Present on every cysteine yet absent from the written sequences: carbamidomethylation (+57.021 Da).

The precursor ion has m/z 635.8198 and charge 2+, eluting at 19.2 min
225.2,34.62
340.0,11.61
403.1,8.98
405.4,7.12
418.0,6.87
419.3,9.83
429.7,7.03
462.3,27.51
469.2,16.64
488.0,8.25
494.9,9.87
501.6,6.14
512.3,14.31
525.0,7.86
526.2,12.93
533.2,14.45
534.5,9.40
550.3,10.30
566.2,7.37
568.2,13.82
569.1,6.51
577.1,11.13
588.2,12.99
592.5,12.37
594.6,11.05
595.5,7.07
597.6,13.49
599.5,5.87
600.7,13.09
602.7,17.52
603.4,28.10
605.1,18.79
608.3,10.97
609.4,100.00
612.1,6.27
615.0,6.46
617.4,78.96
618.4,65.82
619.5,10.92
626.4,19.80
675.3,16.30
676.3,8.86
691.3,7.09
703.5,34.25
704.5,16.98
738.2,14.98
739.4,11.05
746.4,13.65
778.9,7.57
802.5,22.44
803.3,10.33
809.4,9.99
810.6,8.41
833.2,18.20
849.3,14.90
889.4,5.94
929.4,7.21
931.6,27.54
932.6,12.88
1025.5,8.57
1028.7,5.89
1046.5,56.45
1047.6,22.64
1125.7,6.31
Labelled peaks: {"462.3": "y4", "533.2": "y5 +A", "703.5": "y7 +AV", "802.5": "y8 +V", "931.6": "y9 +E", "1046.5": "y10 +D", "592.5": "y11^2+ +H", "225.2": "b2 +SH", "340.0": "b3 +D", "469.2": "b4 +E", "568.2": "b5 +V", "738.2": "b7 +AV", "809.4": "b8 +A", "1025.5": "b10 +SE", "550.3": "b5-H2O", "569.1": "b5 isotope", "704.5": "y7 isotope", "803.3": "y8 isotope", "932.6": "y9 isotope", "1047.6": "y10 isotope"}
Best candidate: SHDEVAVASEVK
Chance of being right: 99%
Molecular formula: C53H87N15O21
Monoisotopic mass: 1269.6201 Da
Error: +3.9 ppm
Intensity explained: 36%
Backbone bonds with an ion: 8 of 11
Protein match: Uncharacterized protein (Tb08.29O4.360, Q57VN3)
Precursor neutral mass: 1269.625 Da
Residues the ladder does not order: A6-V7, S9-E10, V11-K12

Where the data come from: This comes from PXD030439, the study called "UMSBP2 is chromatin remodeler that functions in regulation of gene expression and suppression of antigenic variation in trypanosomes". Source organism: Trypanosoma brucei. Sample details: material: cell lysate; treatment: affinity pull-down with TbUMSBP2 bait; extract: high-salt eluate, SDS-PAGE gel band, tryptic digest. Cleavage enzyme: trypsin. Tandem mass spectra were obtained on LTQ Orbitrap by means of CID fragmentation. Low-resolution MS/MS; allow 0.5 m/z on fragment masses.